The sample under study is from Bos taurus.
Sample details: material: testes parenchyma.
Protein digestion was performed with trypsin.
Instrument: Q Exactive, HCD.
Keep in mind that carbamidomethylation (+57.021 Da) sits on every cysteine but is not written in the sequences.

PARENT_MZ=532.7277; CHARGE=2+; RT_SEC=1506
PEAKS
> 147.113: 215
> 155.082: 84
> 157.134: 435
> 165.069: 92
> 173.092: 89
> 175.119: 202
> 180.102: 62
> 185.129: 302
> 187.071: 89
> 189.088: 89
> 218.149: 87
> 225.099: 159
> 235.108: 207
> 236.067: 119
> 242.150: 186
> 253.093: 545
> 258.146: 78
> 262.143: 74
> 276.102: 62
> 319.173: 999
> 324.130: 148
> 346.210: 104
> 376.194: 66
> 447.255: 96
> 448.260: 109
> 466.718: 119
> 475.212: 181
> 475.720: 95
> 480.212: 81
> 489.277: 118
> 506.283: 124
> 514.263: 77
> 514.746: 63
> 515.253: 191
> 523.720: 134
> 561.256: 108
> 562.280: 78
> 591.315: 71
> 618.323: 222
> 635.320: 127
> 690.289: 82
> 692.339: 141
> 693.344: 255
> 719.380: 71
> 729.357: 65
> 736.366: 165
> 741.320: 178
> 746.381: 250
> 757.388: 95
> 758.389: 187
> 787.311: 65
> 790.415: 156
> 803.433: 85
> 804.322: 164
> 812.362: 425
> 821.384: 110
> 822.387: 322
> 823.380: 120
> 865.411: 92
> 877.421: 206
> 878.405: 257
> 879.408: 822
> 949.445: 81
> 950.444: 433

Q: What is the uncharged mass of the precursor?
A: The value is 1063.441 Da, the product of (m/z − 1.00728) and 2.

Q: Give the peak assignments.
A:
m/z 147.113: y1+
m/z 262.143: y2+
m/z 480.212: y4+
m/z 741.320: y6+
m/z 812.362: y7+
m/z 475.212: y8++
m/z 253.093: b2+
m/z 324.130: b3+
m/z 225.099: a2+
m/z 523.720: precursor-H2O++

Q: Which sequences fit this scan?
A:
1) DHAFNMSDK (0.99)

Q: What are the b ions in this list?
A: b2 and b3.

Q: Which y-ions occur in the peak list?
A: y1, y2, y4, y6, y7 and y8.

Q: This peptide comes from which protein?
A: Motile sperm domain containing 2 (MOSPD2, A0AAA9T770), residues 524 to 532.